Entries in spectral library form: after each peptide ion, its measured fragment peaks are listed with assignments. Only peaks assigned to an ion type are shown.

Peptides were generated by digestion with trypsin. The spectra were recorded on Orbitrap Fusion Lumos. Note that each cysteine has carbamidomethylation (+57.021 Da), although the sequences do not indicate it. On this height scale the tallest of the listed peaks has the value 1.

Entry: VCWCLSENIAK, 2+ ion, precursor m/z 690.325
peak 129.102 0.19 <y1-H2O>;
peak 130.086 0.07 <y1-NH3>;
peak 133.043 0.15 <Imm-C(cam)>;
peak 147.112 0.11 <y1>;
peak 159.091 0.42 <Imm-W>;
peak 200.139 0.06 <y2-H2O>;
peak 218.149 0.22 <y2>;
peak 232.111 0.26 <a2>;
peak 246.127 0.05 <int CL-CO>;
peak 260.105 0.84 <b2>;
peak 274.122 0.05 <int CL>;
peak 319.121 0.46 <int CW-CO>;
peak 331.125 0.13 <int SEN>;
peak 331.233 0.08 <y3>;
peak 347.116 0.31 <int CW>;
peak 428.249 0.04 <y4-NH3>;
peak 444.207 0.15 <int LSEN>;
peak 445.278 0.21 <y4>;
peak 460.202 0.07 <int WCL>;
peak 507.146 0.13 <int CWC>;
peak 557.296 0.06 <y5-NH3>;
peak 574.318 0.15 <y5>;
peak 661.350 0.63 <y6>;
peak 774.434 0.60 <y7>;
peak 917.445 0.06 <y8-NH3>;
peak 934.465 0.98 <y8>;
peak 1103.513 0.05 <y9-NH3>;
peak 1120.545 1.00 <y9>;
peak 1280.582 0.05 <y10>
Conf.: near certain

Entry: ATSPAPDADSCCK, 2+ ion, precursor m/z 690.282
peak 129.102 0.02 <y1-H2O>;
peak 141.102 0.08 <int PA-CO>;
peak 145.097 0.02 <a2>;
peak 147.112 0.04 <y1>;
peak 155.081 0.07 <b2-H2O>;
peak 157.097 0.03 <int SP-CO>;
peak 169.097 0.09 <int PA>;
peak 173.092 0.01 <b2>;
peak 185.092 0.07 <int SP>;
peak 213.087 0.03 <int PD>;
peak 238.118 0.06 <int SPA-H2O>;
peak 242.113 0.07 <b3-H2O>;
peak 256.129 0.08 <int SPA>;
peak 284.123 0.02 <int APD>;
peak 307.142 0.04 <y2>;
peak 399.151 0.03 <int PDAD>;
peak 410.200 0.01 <b5-H2O>;
peak 428.213 0.02 <b5>;
peak 467.173 0.05 <y3>;
peak 554.205 0.08 <y4>;
peak 595.230 0.02 <y11-H2O++>;
peak 646.210 0.01 <int PDADSC>;
peak 669.231 0.04 <y5>;
peak 740.264 0.11 <y6>;
peak 855.291 0.08 <y7>;
peak 934.337 0.02 <y8-H2O>;
peak 935.328 0.01 <y8-NH3>;
peak 952.347 1.00 <y8>;
peak 1023.385 0.18 <y9>;
peak 1120.438 0.20 <y10>;
peak 1207.463 0.02 <y11>
Conf.: near certain

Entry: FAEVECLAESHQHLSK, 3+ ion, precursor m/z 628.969
peak 102.055 0.04 <Imm-E>;
peak 110.071 0.10 <Imm-H>;
peak 120.081 1.00 <Imm-F>;
peak 129.102 0.04 <y1-H2O>;
peak 133.043 0.05 <Imm-C(cam)>;
peak 147.113 0.05 <y1>;
peak 173.091 0.03 <int AE-CO>;
peak 183.112 0.07 <int LS-H2O>;
peak 191.117 0.52 <a2>;
peak 201.087 0.11 <int AE>;
peak 201.123 0.12 <int LS>;
peak 211.107 0.03 <int EV-H2O>;
peak 216.134 0.03 <y2-H2O>;
peak 219.112 0.36 <b2>;
peak 223.155 0.10 <int HL-CO>;
peak 229.118 0.06 <int EV>;
peak 234.145 0.14 <y2>;
peak 251.150 0.15 <int HL>;
peak 272.069 0.04 <int EC-H2O>;
peak 290.080 0.09 <int EC>;
peak 300.154 0.03 <int AEV>;
peak 347.228 0.09 <y3>;
peak 348.154 0.16 <b3>;
peak 358.159 0.03 <int EVE>;
peak 389.147 0.07 <int VEC>;
peak 484.288 0.12 <y4>;
peak 612.346 0.07 <y5>;
peak 749.405 0.09 <y6>;
peak 760.364 0.04 <y13-H2O++>;
peak 836.436 0.20 <y7>;
peak 947.472 0.03 <y8-H2O>;
peak 965.475 0.19 <y8>;
peak 1018.512 0.03 <y9-H2O>;
peak 1036.514 0.45 <y9>;
peak 1149.597 0.21 <y10>;
peak 1292.592 0.07 <y11-NH3>;
peak 1309.628 0.28 <y11>;
peak 1420.661 0.21 <y12-H2O>;
peak 1438.669 0.35 <y12>;
peak 1537.735 0.26 <y13>;
peak 1648.772 0.18 <y14-H2O>;
peak 1666.779 0.25 <y14>;
peak 1737.817 0.20 <y15>
Conf.: near certain